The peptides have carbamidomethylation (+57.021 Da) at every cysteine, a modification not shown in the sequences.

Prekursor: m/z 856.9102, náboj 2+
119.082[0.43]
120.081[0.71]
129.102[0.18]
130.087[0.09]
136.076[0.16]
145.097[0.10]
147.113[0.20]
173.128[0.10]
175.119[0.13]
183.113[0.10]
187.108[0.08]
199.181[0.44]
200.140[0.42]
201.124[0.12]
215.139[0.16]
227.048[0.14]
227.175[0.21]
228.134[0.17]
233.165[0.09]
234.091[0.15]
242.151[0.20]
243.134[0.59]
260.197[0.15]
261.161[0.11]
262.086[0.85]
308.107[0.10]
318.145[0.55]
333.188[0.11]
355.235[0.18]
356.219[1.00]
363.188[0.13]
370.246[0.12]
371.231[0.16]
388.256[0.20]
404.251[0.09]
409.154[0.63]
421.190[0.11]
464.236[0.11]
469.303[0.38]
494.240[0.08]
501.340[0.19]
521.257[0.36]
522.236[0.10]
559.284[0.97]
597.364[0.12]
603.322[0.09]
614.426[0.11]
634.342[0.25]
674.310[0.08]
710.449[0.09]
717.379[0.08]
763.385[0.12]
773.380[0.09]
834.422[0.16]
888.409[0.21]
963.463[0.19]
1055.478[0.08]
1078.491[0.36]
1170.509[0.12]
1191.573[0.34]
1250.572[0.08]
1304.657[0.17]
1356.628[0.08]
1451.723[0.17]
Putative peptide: TCFLLDEAELGTTDK (99%)
Modified residues: only the fixed ones
Molecular formula: C73H117N17O28S
Calculated mass: 1711.7975 Da
Precursor mass error: +4.9 ppm
Share of listed intensity explained: 37%
Bonds covered: 12 of 14
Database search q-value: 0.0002
Protein match: Acyl-CoA dehydrogenase family member 9, mitochondrial (acdh-13, H2KYN3)
Protein positions: 241-255
Species: Caenorhabditis elegans
Observed mass: 1711.806 Da
Matched peaks:
- imm(F), 120.081
- y1-18, 129.102
- y1-17, 130.087
- y1, 147.113
- a2, 234.091
- b2, 262.086
- y3, 363.188
- b3, 409.154
- int CFL, 421.190
- y4, 464.236
- a4, 494.240
- y5, 521.257
- b4, 522.236
- y6, 634.342
- y7, 763.385
- y8, 834.422
- y9, 963.463
- y10, 1078.491
- y11, 1191.573
- y12, 1304.657
- y13, 1451.723

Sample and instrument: Species in the dataset: Caenorhabditis elegans and Homo sapiens. Cleaved with trypsin. The peptide ions were fragmented by HCD; the mass spectrometer was Q Exactive HF.